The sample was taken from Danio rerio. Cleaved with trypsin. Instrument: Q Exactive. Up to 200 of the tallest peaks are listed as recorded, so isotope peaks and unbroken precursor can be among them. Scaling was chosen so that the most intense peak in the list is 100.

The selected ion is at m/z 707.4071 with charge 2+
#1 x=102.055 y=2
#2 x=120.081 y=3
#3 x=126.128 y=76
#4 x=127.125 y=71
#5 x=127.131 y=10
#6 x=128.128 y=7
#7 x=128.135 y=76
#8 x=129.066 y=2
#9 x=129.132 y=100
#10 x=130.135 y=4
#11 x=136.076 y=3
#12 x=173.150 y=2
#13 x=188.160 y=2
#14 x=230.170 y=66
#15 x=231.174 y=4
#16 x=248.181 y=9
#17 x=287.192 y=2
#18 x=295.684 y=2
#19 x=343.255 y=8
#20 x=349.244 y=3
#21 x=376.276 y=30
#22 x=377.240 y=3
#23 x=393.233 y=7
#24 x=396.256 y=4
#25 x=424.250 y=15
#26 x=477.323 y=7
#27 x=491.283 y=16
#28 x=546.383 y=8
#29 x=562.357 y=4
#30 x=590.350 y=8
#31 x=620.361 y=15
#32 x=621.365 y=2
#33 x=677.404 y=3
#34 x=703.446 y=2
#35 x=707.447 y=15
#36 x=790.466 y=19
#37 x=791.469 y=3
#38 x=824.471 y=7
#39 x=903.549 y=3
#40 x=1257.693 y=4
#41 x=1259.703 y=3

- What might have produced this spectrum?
  (tmt)-FNVFAETK(tmt) 99%

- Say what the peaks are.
  - y1, 376.276
- y2, 477.323
- y4, 677.404
- y5, 824.471
- b1, 377.240
- b2, 491.283
- b3, 590.350
- a1, 349.244
- a3, 562.357
- imm. E, 102.055
- imm. F, 120.081
- whole tag, 230.170
- tag reporter, 126.128
- tag reporter, 127.125
- tag reporter, 127.131
- tag reporter, 128.128
- tag reporter, 128.135
- tag reporter, 129.132
- tag reporter, 130.135
- whole tag iso1, 231.174

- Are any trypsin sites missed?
  Count: 0.

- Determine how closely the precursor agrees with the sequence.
  Theoretical m/z 707.4107; mass error -5.2 ppm.

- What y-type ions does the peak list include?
  y1, y2, y4 and y5.

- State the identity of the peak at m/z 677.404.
  Ion: y4. m/z: 677.404. Corresponds to the last 4 residues (AETK), charge 1+.